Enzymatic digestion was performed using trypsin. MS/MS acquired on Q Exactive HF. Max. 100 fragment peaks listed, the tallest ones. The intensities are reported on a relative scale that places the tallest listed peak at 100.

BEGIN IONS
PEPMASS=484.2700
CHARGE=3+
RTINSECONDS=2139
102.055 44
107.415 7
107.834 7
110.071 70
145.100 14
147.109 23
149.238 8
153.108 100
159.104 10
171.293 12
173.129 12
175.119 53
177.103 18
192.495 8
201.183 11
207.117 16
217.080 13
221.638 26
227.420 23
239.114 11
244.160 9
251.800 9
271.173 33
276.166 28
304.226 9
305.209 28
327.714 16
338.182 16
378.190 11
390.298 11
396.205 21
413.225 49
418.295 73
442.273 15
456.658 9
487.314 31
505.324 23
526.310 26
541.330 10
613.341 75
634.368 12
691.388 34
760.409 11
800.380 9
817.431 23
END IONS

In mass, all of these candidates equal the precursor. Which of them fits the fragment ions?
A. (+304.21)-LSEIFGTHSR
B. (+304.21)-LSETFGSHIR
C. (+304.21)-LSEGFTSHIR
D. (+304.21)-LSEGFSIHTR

D. Count the b and y ions that match: 5 for A, 5 for B, 8 for C and 12 for D.

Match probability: 99%
Assignments: {"imm(E)": 102.06, "imm(H)": 110.07, "y1": 175.12, "y3^2": 207.12, "int(SE)": 217.08, "int(HT)": 239.11, "y2": 276.17, "int(SIH)": 338.18, "a1": 390.30, "y3": 413.23, "b1": 418.30, "b2-H2O": 487.31, "b2": 505.32, "y4": 526.31, "y5": 613.34, "b3": 634.37, "b4": 691.39, "y6": 760.41, "y7": 817.43}